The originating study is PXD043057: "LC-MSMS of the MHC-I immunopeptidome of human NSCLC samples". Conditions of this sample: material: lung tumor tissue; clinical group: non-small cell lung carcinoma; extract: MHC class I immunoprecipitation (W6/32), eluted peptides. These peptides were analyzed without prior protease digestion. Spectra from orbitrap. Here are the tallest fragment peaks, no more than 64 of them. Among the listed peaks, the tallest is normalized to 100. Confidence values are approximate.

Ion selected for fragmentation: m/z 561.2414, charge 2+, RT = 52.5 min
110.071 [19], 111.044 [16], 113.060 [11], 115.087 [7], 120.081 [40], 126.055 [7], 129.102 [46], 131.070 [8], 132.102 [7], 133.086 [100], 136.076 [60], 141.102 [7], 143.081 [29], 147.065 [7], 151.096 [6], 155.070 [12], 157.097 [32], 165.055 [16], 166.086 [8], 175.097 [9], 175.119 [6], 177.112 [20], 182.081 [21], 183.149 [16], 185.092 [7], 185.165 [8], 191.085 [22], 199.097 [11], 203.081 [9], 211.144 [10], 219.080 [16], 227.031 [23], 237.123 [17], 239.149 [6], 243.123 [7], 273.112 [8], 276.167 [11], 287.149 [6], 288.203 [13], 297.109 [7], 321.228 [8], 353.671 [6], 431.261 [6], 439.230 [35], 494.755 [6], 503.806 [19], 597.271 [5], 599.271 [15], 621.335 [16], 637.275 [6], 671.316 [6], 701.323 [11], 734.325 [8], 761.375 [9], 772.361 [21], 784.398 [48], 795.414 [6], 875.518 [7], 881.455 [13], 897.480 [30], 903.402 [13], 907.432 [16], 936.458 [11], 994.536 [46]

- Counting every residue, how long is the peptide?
  It has 9 residues.

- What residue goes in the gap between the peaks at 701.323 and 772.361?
  The two peaks differ by 71.038; this matches alanine (A), residue mass 71.037.

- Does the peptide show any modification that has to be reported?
  No modifications to list.

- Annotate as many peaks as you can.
  182.08 -> y1+, 439.23 -> y3+, 701.32 -> y5+, 772.36 -> y6+, 903.40 -> y7+, 219.08 -> b2+, 191.09 -> a2+, 120.08 -> imm F, 136.08 -> imm Y

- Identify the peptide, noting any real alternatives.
  SMMAFDTRY (prob. 0.99)
Probably co-isolated: KPLYFADRL, charge 2, m/z 561.82; its peaks: 132.10 -> y1+, 288.20 -> y2+, 621.34 -> y5+, 784.40 -> y6+, 897.48 -> y7+, 994.54 -> y8+